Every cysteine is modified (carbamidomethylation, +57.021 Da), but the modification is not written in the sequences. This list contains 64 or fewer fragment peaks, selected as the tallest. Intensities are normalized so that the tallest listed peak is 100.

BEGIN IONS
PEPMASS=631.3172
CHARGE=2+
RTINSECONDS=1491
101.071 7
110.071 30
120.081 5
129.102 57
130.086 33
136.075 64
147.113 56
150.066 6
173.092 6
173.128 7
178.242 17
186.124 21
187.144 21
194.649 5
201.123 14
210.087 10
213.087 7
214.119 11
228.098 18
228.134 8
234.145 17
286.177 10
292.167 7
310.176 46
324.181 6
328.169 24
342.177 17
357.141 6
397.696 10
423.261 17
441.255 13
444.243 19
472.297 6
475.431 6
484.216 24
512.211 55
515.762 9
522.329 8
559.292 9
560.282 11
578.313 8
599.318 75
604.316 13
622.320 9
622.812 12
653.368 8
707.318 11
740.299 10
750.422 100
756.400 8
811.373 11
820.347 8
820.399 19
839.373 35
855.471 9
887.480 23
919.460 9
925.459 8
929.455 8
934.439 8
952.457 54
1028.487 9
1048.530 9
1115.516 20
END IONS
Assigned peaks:
  110.071 imm H
  129.102 y1-H2O
  130.086 y1-NH3
  136.075 imm Y
  147.113 y1
  228.098 b3-H2O
  292.167 y2-H2O
  310.176 y2
  328.169 int PMV
  357.141 b4-H2O
  423.261 y3
  441.255 int PMVL
  444.243 y7++
  484.216 a5
  512.211 b5
  522.329 y4
  559.292 y9++
  604.316 int PMVLY
  653.368 y5
  740.299 b7
  750.422 y6
  811.373 a8
  839.373 b8
  887.480 y7
  934.439 b9-H2O
  952.457 b9
  1115.516 b10
Proposed peptide: GSTEHPMVLYK - confident, 99%
Mods: none
Chemical formula: C56H88N14O17S
Precursor mass error: +2.1 ppm
Explained intensity: 64%
Bond coverage: 8 of 10
Order taken from the database: G1-S2, T3-E4

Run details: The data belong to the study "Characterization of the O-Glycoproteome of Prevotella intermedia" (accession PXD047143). The sample material stems from Prevotella intermedia ATCC 25611 = DSM 20706. Recorded for this sample: strain: ATCC 25611. Protease: trypsin. Tandem mass spectra were obtained on Orbitrap Fusion Lumos by means of HCD fragmentation.